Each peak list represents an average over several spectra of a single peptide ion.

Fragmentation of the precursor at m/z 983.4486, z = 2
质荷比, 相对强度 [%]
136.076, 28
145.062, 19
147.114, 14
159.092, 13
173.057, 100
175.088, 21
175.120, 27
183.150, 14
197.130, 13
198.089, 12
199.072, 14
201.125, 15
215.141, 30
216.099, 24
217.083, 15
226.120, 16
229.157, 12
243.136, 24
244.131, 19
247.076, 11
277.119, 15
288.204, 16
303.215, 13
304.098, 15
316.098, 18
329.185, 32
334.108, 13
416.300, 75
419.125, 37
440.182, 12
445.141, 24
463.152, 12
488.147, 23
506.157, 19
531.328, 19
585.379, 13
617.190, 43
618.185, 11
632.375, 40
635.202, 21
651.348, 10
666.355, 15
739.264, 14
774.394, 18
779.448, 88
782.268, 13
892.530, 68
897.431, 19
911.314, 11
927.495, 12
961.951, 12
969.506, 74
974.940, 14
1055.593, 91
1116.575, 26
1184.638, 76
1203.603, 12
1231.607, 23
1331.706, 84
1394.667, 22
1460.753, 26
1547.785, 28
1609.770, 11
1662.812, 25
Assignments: 147.114 (y1), 303.215 (y2), 416.300 (y3), 531.328 (y4), 632.375 (y5), 779.448 (y6), 892.530 (y7), 1055.593 (y8), 1184.638 (y9), 1331.706 (y10), 666.355 (y10²⁺), 1460.753 (y11), 1547.785 (y12), 774.394 (y12²⁺), 1662.812 (y13), 897.431 (y14²⁺), 173.057 (b1), 304.098 (b2), 419.125 (b3), 506.157 (b4), 635.202 (b5), 782.268 (b6), 911.314 (b7), 488.147 (b4-H2O), 617.190 (b5-H2O), 145.062 (a1), 974.940 (parent-NH3²⁺), 199.072 (int SE-H2O), 217.083 (int SE), 247.076 (int MD), 277.119 (int EF), 316.098 (int MDS-H2O), 334.108 (int MDS), 440.182 (int FEY), 463.152 (int MDSE), 136.076 (Imm-Y), 618.185 (b5-H2O isotope)
Match: (carb)-EMDSEFEYLFTDLRK [80%] or (carb)-EMDSEFEYIFTDLRK [20%]

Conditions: Derived from Escherichia coli. Fragmentation was done with HCD.